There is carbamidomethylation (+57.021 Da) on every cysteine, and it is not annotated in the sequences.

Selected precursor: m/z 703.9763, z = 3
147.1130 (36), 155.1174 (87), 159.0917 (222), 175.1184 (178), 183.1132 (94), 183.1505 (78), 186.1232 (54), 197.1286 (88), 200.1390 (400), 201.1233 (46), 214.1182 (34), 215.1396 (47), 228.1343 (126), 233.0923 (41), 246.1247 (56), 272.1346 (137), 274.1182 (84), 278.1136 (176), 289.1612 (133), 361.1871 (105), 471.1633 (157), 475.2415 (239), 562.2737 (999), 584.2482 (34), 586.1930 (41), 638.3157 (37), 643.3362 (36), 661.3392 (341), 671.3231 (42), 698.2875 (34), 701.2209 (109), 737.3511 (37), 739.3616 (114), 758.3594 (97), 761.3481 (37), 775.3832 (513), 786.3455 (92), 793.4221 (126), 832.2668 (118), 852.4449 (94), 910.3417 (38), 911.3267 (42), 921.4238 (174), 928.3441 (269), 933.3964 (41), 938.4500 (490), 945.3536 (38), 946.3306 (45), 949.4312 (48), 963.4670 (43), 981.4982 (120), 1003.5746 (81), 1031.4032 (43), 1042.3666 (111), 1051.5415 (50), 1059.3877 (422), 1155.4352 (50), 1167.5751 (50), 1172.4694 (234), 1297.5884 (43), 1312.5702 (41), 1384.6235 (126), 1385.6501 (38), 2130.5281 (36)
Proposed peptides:
1) NLDDMHSDMIYNVSWNR [confident]
Modifications: none | Elemental formula: C89H132N26O30S2 | Cleavages seen: 13 of 16 | Protein match: Coronin-1C (CORO1C, Q9ULV4) | Precursor neutral mass: 2108.907 Da | Residues whose order the peaks leave open: N1-L2, D3-M5
Identified fragments:
m/z 562.2737: y4
m/z 775.3832: y6
m/z 938.4500: y7
m/z 1059.3877: b9
m/z 200.1390: a2
m/z 661.3392: y5
m/z 928.3441: b8
m/z 475.2415: y3
m/z 1172.4694: b10
m/z 159.0917: imm. W
m/z 175.1184: y1
m/z 278.1136: internal YN
m/z 921.4238: y7-NH3
m/z 471.1633: internal DMHS
m/z 272.1346: y2-NH3
m/z 289.1612: y2
m/z 1384.6235: y11
m/z 228.1343: b2
m/z 1042.3666: b9-NH3
m/z 758.3594: y6-NH3
m/z 274.1182: internal SW
m/z 246.1247: internal SW-CO
m/z 186.1232: internal NV-CO
m/z 1051.5415: y8
m/z 1155.4352: b10-NH3
m/z 1297.5884: y10
m/z 911.3267: b8-NH3
m/z 910.3417: b8-H2O
m/z 761.3481: y12++
m/z 643.3362: y5-H2O
m/z 214.1182: internal NV

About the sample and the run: This one is from Homo sapiens. Sample conditions: material: colon mucosa biopsy (sigmoid); clinical group: ulcerative colitis (non-inflamed tissue); method: nanoLC C18, Q Exactive Plus, positive DDA, label-free. Fragmentation technique: HCD.